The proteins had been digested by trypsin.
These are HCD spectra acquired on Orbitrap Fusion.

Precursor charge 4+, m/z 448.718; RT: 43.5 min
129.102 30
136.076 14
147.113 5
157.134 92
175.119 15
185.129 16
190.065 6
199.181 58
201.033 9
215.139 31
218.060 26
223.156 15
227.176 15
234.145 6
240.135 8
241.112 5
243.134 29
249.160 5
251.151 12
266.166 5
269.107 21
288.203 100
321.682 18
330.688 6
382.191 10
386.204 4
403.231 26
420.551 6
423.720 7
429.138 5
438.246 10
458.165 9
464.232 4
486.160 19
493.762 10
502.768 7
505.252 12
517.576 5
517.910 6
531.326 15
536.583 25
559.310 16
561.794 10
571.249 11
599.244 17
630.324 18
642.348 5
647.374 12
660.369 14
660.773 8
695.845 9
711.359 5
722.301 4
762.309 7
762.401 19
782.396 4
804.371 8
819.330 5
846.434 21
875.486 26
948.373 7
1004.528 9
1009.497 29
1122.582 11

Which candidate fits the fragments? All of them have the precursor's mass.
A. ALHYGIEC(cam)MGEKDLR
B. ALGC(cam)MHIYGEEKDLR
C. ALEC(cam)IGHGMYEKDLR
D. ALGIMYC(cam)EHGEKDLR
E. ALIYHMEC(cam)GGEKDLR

B, ALGC(cam)MHIYGEEKDLR. Compare the matched b and y ions: 10 for A, 21 for B, 10 for C, 11 for D and 10 for E.

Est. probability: 99%
Interpreted peaks: imm(Y) = 136.076, a2 = 157.134, y1 = 175.119, b2 = 185.129, internal-GC(cam)-CO = 190.065, internal-GC(cam) = 218.060, internal-HI-CO = 223.156, internal-MH-CO = 241.112, internal-HI = 251.151, y4++ = 266.166, internal-MH = 269.107, y2 = 288.203, y5-H2O++ = 321.682, y5++ = 330.688, internal-MHI = 382.191, y3-NH3 = 386.204, y3 = 403.231, y10+++ = 420.551, y7++ = 423.720, internal-C(cam)MH = 429.138, y11+++ = 464.232, internal-GC(cam)MH = 486.160, y8++ = 505.252, y12+++ = 517.576, y12+++ isotope = 517.910, y4 = 531.326, y13+++ = 536.583, y9++ = 561.794, y10++ = 630.324, y5 = 660.369, y11++ = 695.845, y13++ = 804.371, y7 = 846.434, y8 = 1009.497, y9 = 1122.582